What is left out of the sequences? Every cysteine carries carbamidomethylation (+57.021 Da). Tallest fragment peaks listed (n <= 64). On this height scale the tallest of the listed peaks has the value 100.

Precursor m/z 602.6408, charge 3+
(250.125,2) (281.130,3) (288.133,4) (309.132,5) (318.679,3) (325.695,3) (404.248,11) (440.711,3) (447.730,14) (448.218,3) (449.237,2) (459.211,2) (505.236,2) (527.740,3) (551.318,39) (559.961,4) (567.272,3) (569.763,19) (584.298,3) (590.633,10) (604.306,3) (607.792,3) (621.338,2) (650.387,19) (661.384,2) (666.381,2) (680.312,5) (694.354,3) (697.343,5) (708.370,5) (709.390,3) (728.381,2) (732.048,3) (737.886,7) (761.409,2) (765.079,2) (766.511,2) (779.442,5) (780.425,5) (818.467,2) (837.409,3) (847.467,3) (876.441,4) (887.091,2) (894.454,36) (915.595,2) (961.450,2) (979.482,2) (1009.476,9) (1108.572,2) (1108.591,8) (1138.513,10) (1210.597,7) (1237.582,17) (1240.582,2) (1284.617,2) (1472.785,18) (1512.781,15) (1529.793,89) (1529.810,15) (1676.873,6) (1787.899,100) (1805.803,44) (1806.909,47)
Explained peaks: 404.248 y4, 551.318 y5 +F, 650.387 y6 +V, 325.695 y6(2+), 779.442 y7 +E, 894.454 y8 +D, 447.730 y8(2+), 1108.591 y9 +K[hydroxyisobutyryl], 708.370 y12(2+) +GHI, 1472.785 y13 +G, 1529.793 y14 +G, 1676.873 y15 +F, 761.409 y7-18, 876.441 y8-18, 728.381 y13-17(2+), 1512.781 y14-17, 680.312 b7-18, 448.218 b8-17(2+), 1009.476 b9-18, 505.236 b9-18(2+), 1138.513 b10-18, 569.763 b10-18(2+), 1237.582 b11-18, 309.132 internal GGGH, 459.211 internal K[hydroxyisobutyryl]DE
Leading candidate: EFGGGHIK[hydroxyisobutyryl]DEVFGTVK
How sure: 90%
Lower-ranked matches: n/a
PTMs: hydroxyisobutyrylation on K8
Elemental formula: C82H124N20O26
Protein match: Twinfilin-1 (Twf1, Q91YR1)
Residues: 111-126
Organism: Mus musculus
Stretches of unproven order: G5-I7, G13-K16

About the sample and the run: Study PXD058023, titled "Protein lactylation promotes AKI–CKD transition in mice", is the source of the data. Derived from Mus musculus. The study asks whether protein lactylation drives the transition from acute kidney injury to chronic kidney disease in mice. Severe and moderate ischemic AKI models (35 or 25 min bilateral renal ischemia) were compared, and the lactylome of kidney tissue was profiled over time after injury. Digestion of the proteins employed trypsin. Instrument used: timsTOF Pro. The software merged each recognised isotope cluster into one peak at charge 1.